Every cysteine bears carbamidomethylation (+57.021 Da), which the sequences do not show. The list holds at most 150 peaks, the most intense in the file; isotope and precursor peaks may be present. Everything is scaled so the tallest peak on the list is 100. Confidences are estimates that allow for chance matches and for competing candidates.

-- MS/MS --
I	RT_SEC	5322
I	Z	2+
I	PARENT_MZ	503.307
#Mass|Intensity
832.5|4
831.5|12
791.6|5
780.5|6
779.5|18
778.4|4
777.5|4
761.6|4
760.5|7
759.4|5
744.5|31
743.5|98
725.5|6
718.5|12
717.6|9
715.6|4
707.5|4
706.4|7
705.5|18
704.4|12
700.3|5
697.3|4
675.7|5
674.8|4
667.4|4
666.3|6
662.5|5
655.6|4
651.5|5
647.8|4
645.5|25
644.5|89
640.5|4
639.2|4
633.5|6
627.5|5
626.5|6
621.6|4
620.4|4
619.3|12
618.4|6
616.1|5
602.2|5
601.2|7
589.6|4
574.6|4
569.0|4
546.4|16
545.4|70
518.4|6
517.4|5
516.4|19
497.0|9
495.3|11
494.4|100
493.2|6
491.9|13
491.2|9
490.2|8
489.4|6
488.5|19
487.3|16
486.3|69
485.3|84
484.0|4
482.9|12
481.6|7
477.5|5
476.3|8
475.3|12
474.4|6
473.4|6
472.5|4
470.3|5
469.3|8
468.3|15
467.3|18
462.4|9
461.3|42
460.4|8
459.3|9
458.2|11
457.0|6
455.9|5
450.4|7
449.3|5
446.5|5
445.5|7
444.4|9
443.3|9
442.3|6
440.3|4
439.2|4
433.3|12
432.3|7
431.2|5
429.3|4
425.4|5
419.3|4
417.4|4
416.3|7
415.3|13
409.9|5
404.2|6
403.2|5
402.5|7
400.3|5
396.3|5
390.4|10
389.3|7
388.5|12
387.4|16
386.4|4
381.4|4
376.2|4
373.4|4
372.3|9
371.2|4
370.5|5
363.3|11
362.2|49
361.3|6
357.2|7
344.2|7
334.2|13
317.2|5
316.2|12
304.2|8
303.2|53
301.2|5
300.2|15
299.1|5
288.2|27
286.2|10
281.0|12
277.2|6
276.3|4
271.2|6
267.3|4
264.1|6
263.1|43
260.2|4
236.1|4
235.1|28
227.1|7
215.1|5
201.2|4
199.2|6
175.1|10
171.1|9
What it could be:
1. VYVVGTVLR | almost certain, 99%
PTMs: none | Calculated monoisotopic mass: 1004.6019 Da | Backbone bonds with an ion: 6 of 8 | Taxon: Homo sapiens | Observed mass: 1004.599 Da | Specificity: one end was not made by the enzyme
Annotated peaks: {"175.1": "y1", "288.2": "y2", "387.4": "y3", "545.4": "y5", "644.5": "y6", "743.5": "y7", "372.3": "y7^2", "263.1": "b2", "362.2": "b3", "461.3": "b4", "619.3": "b6", "718.5": "b7", "831.5": "b8", "725.5": "y7-H2O", "344.2": "b3-H2O", "443.3": "b4-H2O", "235.1": "a2", "334.2": "a3", "494.4": "prec-H2O^2", "363.3": "b3 isotope", "462.4": "b4 isotope", "546.4": "y5 isotope", "620.4": "b6 isotope", "645.5": "y6 isotope", "744.5": "y7 isotope", "832.5": "b8 isotope"}

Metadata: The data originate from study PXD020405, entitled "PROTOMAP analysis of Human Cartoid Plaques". Sample species: Homo sapiens. The study compares the proteome of ruptured (ulcerated) regions of human carotid atherosclerotic plaques with stable plaque tissue from the same specimens, using the PROTOMAP approach. Recorded for this sample: material: carotid atherosclerotic plaque tissue; clinical group: carotid atherosclerosis; method: SDS-PAGE in-gel tryptic digest, label-free LC-MS/MS; fraction: gel band 2. Enzyme used for proteolysis: trypsin. Spectra were acquired by CID fragmentation. Fragment tolerance: 0.5 m/z.